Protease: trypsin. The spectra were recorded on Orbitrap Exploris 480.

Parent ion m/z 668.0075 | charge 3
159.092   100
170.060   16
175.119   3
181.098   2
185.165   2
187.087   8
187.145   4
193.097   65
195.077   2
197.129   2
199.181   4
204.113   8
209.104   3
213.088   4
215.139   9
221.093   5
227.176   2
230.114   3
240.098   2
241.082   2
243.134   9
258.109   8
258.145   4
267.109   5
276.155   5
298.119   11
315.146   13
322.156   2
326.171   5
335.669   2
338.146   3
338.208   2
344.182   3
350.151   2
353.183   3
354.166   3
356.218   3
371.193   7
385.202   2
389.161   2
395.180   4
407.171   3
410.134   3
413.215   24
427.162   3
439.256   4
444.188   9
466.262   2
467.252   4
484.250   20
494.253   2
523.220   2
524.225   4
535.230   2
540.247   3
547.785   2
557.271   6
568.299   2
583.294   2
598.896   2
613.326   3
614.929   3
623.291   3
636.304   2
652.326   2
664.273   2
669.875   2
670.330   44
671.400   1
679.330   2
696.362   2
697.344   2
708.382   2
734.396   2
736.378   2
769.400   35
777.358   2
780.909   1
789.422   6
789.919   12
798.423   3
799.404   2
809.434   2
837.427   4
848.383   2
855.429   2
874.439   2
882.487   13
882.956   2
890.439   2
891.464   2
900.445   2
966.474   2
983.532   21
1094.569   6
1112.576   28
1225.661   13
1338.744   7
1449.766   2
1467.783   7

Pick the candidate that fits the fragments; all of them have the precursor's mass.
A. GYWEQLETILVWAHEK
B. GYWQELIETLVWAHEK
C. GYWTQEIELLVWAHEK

It's B: GYWQELIETLVWAHEK. Tally of matched b and y ions: 18 for A, 24 for B and 12 for C.

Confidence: confident, 99%
Peak annotations:
159.092 imm(W)
187.145 internal-TL-CO
193.097 a2
197.129 internal-TL-H2O
199.181 internal-LI-CO
209.104 internal-AH
215.139 internal-TL
221.093 b2
227.176 internal-LI
230.114 internal-QE-CO
240.098 internal-QE-H2O
243.134 internal-EL
258.109 internal-QE
258.145 y2-H2O
267.109 internal-HE
276.155 y2
315.146 internal-WQ
322.156 internal-YW-CO
326.171 internal-IET-H2O
335.669 y5 2+
338.146 internal-AHE
338.208 internal-ELI-H2O
344.182 internal-IET
350.151 internal-YW
353.183 internal-QEL-H2O
356.218 internal-ELI
371.193 internal-QEL
385.202 y6 2+
389.161 b3-H2O
395.180 internal-WAH
407.171 b3
413.215 y3
444.188 internal-WQE
484.250 y4
494.253 internal-VWAH
524.225 internal-WAHE
535.230 b4
547.785 y9-H2O 2+
557.271 internal-WQEL
613.326 y10 2+
652.326 y5-H2O
664.273 b5
669.875 y11 2+
670.330 y5
734.396 y12 2+
769.400 y6
777.358 b6
789.422 y13-H2O 2+
789.919 y13-NH3 2+
798.423 y13 2+
882.487 y7
882.956 y14-NH3 2+
890.439 b7
891.464 y14 2+
983.532 y8
1094.569 y9-H2O
1112.576 y9
1225.661 y10
1338.744 y11
1449.766 y12-H2O
1467.783 y12